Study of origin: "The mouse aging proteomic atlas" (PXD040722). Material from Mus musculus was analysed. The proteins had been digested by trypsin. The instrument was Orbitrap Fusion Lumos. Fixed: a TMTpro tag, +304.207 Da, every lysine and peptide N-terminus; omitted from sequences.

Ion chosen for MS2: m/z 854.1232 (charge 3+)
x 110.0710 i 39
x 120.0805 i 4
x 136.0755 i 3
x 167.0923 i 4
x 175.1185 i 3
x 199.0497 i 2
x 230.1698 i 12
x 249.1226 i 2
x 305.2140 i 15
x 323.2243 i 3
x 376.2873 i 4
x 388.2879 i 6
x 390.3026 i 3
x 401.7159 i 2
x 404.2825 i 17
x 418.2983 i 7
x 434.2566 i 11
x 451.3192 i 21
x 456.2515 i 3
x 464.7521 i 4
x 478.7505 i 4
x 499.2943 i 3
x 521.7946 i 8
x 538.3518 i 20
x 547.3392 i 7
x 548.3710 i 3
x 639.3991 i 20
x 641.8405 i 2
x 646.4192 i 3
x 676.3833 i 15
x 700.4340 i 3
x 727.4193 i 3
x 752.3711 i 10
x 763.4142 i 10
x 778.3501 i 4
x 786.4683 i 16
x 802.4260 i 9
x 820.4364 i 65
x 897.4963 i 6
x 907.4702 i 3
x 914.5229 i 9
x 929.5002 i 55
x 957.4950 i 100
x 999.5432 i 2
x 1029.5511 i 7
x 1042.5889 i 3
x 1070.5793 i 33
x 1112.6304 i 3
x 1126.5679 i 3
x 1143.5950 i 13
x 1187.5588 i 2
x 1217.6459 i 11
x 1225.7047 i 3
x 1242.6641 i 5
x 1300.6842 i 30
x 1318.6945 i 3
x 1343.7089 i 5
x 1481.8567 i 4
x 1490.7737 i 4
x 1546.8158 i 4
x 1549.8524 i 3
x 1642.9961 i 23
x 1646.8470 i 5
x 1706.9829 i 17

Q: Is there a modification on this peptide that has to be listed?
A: Modifications to report: none.

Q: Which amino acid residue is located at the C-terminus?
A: Lysine [K].

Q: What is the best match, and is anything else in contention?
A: EIESGHIFTVNDQFTSK (confident, 99%)

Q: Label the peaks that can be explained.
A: imm(H) at 110.07; imm(F) at 120.08; int. FT at 249.12; tag ion at 305.21; b1 at 434.26; y1 at 451.32; y2 at 538.35; b2 at 547.34; y3 at 639.40; b3 at 676.38; b4 at 763.41; y4 at 786.47; b5 at 820.44; y5-NH3 at 897.50; y5 at 914.52; a6 at 929.50; b6 at 957.50; y6 at 1029.55; a7 at 1042.59; b7 at 1070.58; y7-NH3 at 1126.57; y7 at 1143.60; b8 at 1217.65; y8 at 1242.66; b9-H2O at 1300.68; b9 at 1318.69; y9 at 1343.71; y10 at 1490.77

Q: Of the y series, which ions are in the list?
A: y1, y2, y3, y4, y5, y6, y7, y8, y9 and y10.

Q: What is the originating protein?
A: Cullin-3 (Cul3, Q9JLV5), residues 652 to 668 (other genes whose proteins hold it: 1).

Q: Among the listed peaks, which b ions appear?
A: b1, b2, b3, b4, b5, b6, b7, b8 and b9.